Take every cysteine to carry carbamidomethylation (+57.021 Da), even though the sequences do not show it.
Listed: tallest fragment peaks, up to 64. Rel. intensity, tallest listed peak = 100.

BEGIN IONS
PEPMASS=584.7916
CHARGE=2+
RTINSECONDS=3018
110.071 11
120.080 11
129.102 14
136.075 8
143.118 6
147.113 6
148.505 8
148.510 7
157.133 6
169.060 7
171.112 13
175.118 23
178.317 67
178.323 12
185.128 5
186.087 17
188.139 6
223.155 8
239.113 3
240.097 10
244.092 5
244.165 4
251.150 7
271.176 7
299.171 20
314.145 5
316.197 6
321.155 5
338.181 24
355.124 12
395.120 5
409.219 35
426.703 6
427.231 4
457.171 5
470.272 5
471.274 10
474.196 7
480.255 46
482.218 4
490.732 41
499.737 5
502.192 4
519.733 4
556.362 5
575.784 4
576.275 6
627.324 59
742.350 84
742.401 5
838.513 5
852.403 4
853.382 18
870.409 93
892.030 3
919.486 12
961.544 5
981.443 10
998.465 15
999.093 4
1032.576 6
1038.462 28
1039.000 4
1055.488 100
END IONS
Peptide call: IGQQDFAAYR - 99%
Mods: none | Calculated monoisotopic mass: 1167.5673 Da | Precursor mass error: +1.2 ppm | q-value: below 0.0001 | Observed mass: 1167.569 Da
Assignments:
120.080 → immonium F
136.075 → immonium Y
143.118 → a2
171.112 → b2
175.118 → y1
186.087 → internal GQ
244.092 → internal QD
271.176 → a3
299.171 → b3
314.145 → internal GQQ
321.155 → y2-NH3
338.181 → y2
409.219 → y3
426.703 → y7-H2O 2+
427.231 → b4
480.255 → y4
490.732 → y8-H2O 2+
499.737 → y8 2+
519.733 → y9-NH3 2+
575.784 → prec-H2O 2+
576.275 → prec-NH3 2+
627.324 → y5
742.350 → y6
852.403 → y7-H2O
853.382 → y7-NH3
870.409 → y7
981.443 → y8-NH3
998.465 → y8
1038.462 → y9-NH3
1055.488 → y9

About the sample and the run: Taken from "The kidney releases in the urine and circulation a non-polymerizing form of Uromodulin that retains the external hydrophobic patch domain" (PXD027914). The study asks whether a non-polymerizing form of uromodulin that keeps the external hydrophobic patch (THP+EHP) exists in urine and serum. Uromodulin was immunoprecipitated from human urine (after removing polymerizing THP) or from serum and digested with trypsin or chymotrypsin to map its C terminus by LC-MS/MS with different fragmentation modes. The protein sample was treated with trypsin for digestion. Acquired with HCD fragmentation.